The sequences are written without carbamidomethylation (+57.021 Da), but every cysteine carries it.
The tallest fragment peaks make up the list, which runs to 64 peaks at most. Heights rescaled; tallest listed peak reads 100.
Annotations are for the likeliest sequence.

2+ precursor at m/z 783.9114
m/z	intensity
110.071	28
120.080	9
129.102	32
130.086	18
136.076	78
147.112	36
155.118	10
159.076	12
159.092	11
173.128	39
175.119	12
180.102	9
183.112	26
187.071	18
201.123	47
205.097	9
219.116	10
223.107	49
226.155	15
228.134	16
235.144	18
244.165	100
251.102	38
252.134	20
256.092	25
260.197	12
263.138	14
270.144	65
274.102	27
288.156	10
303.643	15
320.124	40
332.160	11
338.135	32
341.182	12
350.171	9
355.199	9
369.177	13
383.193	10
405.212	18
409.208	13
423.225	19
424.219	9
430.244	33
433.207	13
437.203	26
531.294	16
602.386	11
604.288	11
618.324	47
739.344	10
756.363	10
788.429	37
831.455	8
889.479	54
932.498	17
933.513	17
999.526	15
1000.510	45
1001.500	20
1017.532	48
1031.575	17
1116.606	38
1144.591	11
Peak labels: y1 +K = 147.112 | y2 +P = 244.165 | y3 +W = 430.244 | y4 +T = 531.294 | y5 +S = 618.324 | y7 +GI = 788.429 | y8 +T = 889.479 | y9 +Q = 1017.532 | y10 +V = 1116.606 | b2 +IS = 201.123 | b3 +S = 288.156 | y1-H2O = 129.102 | y1-NH3 = 130.086 | y2-H2O = 226.155 | y9-H2O = 999.526 | y9-NH3 = 1000.510 | b2-H2O = 183.112 | b3-H2O = 270.144 | b4-H2O = 433.207 | a2 = 173.128 | internal-TG = 159.076 | internal-SY-CO = 223.107 | internal-VQ = 228.134 | internal-YV-CO = 235.144 | internal-SY = 251.102 | internal-YV = 263.138 | internal-SSY-H2O = 320.124 | internal-SYV-H2O = 332.160 | internal-SSY = 338.135 | internal-SYV = 350.171 | internal-SSYV = 437.203 | imm. Y = 136.076 | imm. W = 159.092
Candidates:
1. ISSYVQTGISTWPK: 0.99
PTMs: none
Chemical formula: C72H111N17O22
Calculated mass: 1565.8090 Da
Precursor error: -0.5 ppm
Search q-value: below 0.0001
Source protein: Tudor and KH domain-containing protein (TDRKH, Q9Y2W6)
Protein positions: 455-468
Species: Homo sapiens
Measured neutral mass: 1565.808 Da
Residues whose order the peaks leave open: I1-S2, G8-I9
Apparently also in the isolation window: DASLM(ox)VTNDGATILK (2+), giving b2 = 187.071 | y2 = 260.197 | b3 = 274.102 | y6 = 602.386 | y8 = 831.455 | y9 = 932.498 | y10 = 1031.575

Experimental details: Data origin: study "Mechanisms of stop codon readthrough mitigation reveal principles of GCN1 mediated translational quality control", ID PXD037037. Species listed for the study: Caenorhabditis elegans and Homo sapiens. The digest was prepared with trypsin. Precursors were fragmented using HCD; instrument: Q Exactive HF.